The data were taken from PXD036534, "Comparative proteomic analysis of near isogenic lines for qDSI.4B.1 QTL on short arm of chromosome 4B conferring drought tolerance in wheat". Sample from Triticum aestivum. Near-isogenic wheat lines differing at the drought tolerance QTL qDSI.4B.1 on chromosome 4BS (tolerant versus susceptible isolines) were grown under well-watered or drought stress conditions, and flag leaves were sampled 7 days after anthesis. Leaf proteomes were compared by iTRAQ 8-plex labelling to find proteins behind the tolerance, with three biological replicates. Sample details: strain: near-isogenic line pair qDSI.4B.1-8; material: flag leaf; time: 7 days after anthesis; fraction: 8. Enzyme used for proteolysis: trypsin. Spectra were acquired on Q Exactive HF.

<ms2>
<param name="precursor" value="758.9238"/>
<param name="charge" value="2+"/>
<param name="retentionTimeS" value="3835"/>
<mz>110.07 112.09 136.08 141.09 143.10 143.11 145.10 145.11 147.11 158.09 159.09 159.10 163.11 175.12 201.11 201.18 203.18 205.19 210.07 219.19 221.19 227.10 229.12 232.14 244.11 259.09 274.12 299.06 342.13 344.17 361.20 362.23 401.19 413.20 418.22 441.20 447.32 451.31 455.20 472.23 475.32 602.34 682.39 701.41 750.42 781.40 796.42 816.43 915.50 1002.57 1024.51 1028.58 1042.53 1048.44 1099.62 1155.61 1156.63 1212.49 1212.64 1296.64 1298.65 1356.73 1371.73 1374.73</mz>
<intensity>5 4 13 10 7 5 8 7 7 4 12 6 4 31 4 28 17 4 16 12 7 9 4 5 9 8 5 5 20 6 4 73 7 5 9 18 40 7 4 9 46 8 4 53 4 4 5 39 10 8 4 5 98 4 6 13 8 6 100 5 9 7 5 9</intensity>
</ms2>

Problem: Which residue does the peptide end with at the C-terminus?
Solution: Arginine, i.e. R.

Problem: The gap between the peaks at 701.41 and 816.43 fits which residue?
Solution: Taking the difference yields 115.02, in agreement with aspartate (D), residue mass 115.03.

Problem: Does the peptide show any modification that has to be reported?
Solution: Yes, report an iTRAQ 8-plex tag on the N-terminus.

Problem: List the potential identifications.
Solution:
* (+304.21)-GLPEDVIAGWR (very high, 99%)

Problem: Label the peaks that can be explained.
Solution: imm. R-NH3 at 112.09 | y1-NH3 at 158.09 | imm. W at 159.09 | y1 at 175.12 | int. PE at 227.10 | int. GW at 244.11 | int. PED at 342.13 | y2-NH3 at 344.17 | y2 at 361.20 | b1 at 362.23 | y3-NH3 at 401.19 | y3 at 418.22 | int. PEDV at 441.20 | a2 at 447.32 | y4-NH3 at 472.23 | b2 at 475.32 | y5 at 602.34 | b4 at 701.41 | p-NH3++ at 750.42 | b5 at 816.43 | b6 at 915.50 | y9-H2O at 1024.51 | b7 at 1028.58 | y9 at 1042.53 | b8 at 1099.62 | y10 at 1155.61 | b9 at 1156.63